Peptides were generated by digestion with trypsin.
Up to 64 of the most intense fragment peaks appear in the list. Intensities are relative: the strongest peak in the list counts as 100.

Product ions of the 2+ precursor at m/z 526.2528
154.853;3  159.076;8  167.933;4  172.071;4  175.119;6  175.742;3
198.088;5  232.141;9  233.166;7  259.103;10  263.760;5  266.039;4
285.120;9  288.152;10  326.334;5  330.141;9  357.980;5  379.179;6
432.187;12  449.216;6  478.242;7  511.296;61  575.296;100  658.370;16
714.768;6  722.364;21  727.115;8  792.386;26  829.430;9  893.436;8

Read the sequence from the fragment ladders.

Precursor (2+) at m/z 526.2528: neutral mass 1050.491 Da.

The y series is read from the C-terminus and starts from water plus a proton (19.018):
y1 175.119: +156.101 = R
y2 232.141: +57.022 = G
y3 379.179: +147.038 = M(+15.99)
y4 478.242: +99.063 = V
y5 575.296: +97.054 = P
y6 722.364: +147.068 = F
y8 893.436: +171.072 = a gap that fits G + N (order open)
End of the y ladder to MH+: 158.06 = a gap that fits A + S, or G + T (order open)

From a start of one proton (1.007), the b ions read from the N-terminal end:
b2 159.076: +158.069 = a gap that fits A + S, or G + T (order open)
b4 330.141: +171.065 = a gap that fits G + N (order open)

From these steps alone: <158.069><171.065>FPVM[Oxidation]GR.

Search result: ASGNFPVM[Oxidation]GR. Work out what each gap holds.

- AS: calculated 158.069, observed 158.069
- GN: calculated 171.064, observed 171.065
Its calculated mass is 1050.492 Da, and the precursor gives 1050.491.

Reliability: almost certain
Peak assignments: 159.08 -> b2; 172.07 -> int. GN; 175.12 -> y1; 198.09 -> b3-H2O; 232.14 -> y2; 259.10 -> int. SGN; 288.15 -> y5++; 330.14 -> b4; 379.18 -> y3; 478.24 -> y4; 511.30 -> y5-CH4SO; 575.30 -> y5; 658.37 -> y6-CH4SO; 722.36 -> y6; 829.43 -> y8-CH4SO; 893.44 -> y8